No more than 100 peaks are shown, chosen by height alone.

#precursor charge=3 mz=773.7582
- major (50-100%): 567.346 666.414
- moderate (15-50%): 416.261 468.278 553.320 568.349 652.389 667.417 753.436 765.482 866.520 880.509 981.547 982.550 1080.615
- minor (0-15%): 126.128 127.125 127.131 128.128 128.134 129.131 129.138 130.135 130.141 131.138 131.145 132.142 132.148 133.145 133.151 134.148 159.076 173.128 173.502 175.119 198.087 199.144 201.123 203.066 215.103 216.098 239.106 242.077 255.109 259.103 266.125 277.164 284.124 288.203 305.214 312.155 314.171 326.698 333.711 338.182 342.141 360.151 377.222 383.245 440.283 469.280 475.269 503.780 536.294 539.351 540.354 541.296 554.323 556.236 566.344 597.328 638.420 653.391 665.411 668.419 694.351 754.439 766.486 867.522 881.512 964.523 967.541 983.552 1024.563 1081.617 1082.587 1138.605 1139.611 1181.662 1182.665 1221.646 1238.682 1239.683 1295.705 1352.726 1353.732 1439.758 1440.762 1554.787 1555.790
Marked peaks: 175.12 [y1], 288.20 [y2], 416.26 [y3], 553.32 [y4], 277.16 [y4²⁺], 652.39 [y5], 326.70 [y5²⁺], 753.44 [y6], 377.22 [y6²⁺], 866.52 [y7], 981.55 [y8], 1080.62 [y9], 1181.66 [y10], 1238.68 [y11], 1295.71 [y12], 1352.73 [y13], 1439.76 [y14], 1554.79 [y15], 468.28 [b1], 567.35 [b2], 666.41 [b3], 765.48 [b4], 880.51 [b5], 967.54 [b6], 1024.56 [b7], 1138.61 [b9], 536.29 [y4-NH3], 964.52 [y8-NH3], 1221.65 [b10-H2O], 440.28 [a1], 539.35 [a2], 638.42 [a3], 159.08 [internal GT], 173.13 [internal TV-CO], 198.09 [internal GGT-H2O], 199.14 [internal VV], 201.12 [internal TV], 203.07 [internal DS], 215.10 [internal VD], 216.10 [internal GGT], 259.10 [internal SGGG], 266.13 [internal HQ], 314.17 [internal VVD], 338.18 [internal TVH], 305.21 [whole tag], 126.13 [reporter], 127.13 [reporter], 127.13 [reporter], 128.13 [reporter], 128.13 [reporter], 129.13 [reporter], 129.14 [reporter], 130.14 [reporter], 130.14 [reporter], 131.14 [reporter], 131.15 [reporter], 132.14 [reporter], 132.15 [reporter], 133.15 [reporter], 133.15 [reporter], 134.15 [reporter], 469.28 [b1 M+1], 540.35 [a2 M+1], 554.32 [y4 M+1], 568.35 [b2 M+1], 653.39 [y5 M+1], 667.42 [b3 M+1], 668.42 [b3 M+2], 754.44 [y6 M+1], 766.49 [b4 M+1], 867.52 [y7 M+1], 881.51 [b5 M+1], 982.55 [y8 M+1], 983.55 [y8 M+2], 1081.62 [y9 M+1], 1139.61 [b9 M+1], 1182.67 [y10 M+1], 1239.68 [y11 M+1], 1353.73 [y13 M+1], 1440.76 [y14 M+1], 1555.79 [y15 M+1]
Suggested sequence: [TMTpro]-YVVVDSGGGTVDLTVHQIR 0.99
Modified residues: a TMTpro tag on the N-terminus
Molecular formula: C96[13C]7H168N26[15N]2O32
Theoretical neutral mass: 2318.2555 Da
Precursor error: -1.2 ppm
Share of listed intensity explained: 93%
Protein: Heat shock 70 kDa protein 12A (Hspa12a, A0A8I6A691)
Location: 327-345
Organism: Rattus norvegicus
Precursor neutral mass: 2318.253 Da

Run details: The analysed material came from Rattus norvegicus. Sample conditions: material: whole brain. Proteolysis was carried out with trypsin. Instrument used: Orbitrap Fusion. Fragmentation used: HCD.